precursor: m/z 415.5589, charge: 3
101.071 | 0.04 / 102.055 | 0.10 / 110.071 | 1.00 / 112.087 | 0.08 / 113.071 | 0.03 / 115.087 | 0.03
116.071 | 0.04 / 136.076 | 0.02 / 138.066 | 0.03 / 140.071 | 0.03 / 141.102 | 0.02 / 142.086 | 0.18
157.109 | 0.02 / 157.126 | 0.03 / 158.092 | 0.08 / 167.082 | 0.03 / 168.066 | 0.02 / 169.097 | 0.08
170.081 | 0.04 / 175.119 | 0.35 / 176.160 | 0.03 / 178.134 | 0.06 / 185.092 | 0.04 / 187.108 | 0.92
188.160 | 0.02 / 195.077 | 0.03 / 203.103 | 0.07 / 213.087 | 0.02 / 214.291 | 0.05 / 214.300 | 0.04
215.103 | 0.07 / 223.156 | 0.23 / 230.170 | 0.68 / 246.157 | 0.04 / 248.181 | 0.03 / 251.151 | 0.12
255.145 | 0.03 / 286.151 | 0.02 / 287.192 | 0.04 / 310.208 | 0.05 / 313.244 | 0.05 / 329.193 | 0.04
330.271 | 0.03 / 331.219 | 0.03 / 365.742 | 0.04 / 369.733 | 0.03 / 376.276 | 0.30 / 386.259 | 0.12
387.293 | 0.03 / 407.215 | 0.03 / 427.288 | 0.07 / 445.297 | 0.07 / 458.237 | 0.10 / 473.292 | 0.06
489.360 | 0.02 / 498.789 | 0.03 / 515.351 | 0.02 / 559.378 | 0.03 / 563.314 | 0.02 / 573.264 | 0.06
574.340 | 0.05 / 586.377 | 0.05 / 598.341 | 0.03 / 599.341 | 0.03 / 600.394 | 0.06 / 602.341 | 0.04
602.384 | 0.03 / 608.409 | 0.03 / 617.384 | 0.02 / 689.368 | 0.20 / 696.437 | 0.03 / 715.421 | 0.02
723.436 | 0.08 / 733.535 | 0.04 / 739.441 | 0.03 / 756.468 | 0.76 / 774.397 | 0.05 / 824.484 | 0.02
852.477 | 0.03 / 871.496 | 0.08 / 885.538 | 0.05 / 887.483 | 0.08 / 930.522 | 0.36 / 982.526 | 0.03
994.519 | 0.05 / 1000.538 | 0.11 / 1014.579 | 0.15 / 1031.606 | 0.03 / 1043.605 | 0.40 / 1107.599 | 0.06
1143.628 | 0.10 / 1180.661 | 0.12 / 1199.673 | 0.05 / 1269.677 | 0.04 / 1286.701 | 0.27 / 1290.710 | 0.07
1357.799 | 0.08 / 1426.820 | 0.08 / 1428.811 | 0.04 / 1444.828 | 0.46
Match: HLK(+229.16)DEM(+15.99)AR
Probability: 90%
Modifications: a TMT 6/10/11-plex tag on K3 and oxidation on M6
Molecular formula: C49[13C]4H90N15[15N]O16S
Calculated monoisotopic mass: 1243.6546 Da
Precursor mass error: +0.2 ppm
Matched intensity: 39%
Cleavages seen: 7 of 7
From protein: Desmin (DES, P17661)
Position in protein: 376-383
Order not shown by the fragments: none
Interpreted peaks: E immonium = 102.055, H immonium = 110.071, R-17 immonium = 112.087, y1-18 = 157.109, y1-17 = 158.092, y1 = 175.119, a2 = 223.156, tag ion = 230.170, y2 = 246.157, b2 = 251.151, y3-64 = 329.193, y4-64 = 458.237, y5-64 = 573.264, LK(+229.16)D internal = 586.377, b3 = 608.409, LK(+229.16)DE internal = 715.421, b4 = 723.436, a5 = 824.484, b5 = 852.477, y6-64 = 930.522, y6 = 994.519, y7-64 = 1043.605, y7 = 1107.599

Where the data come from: Origin (species): Homo sapiens. Experimental condition: material: esophageal biopsy; multiplexed: Barrett's esophagus, paired adjacent normal and non-Barrett's control biopsies. Protease used: trypsin. Tandem mass spectra were obtained on Q Exactive HF-X. Where isotope peaks gave a fragment's charge, it was converted to its singly charged m/z.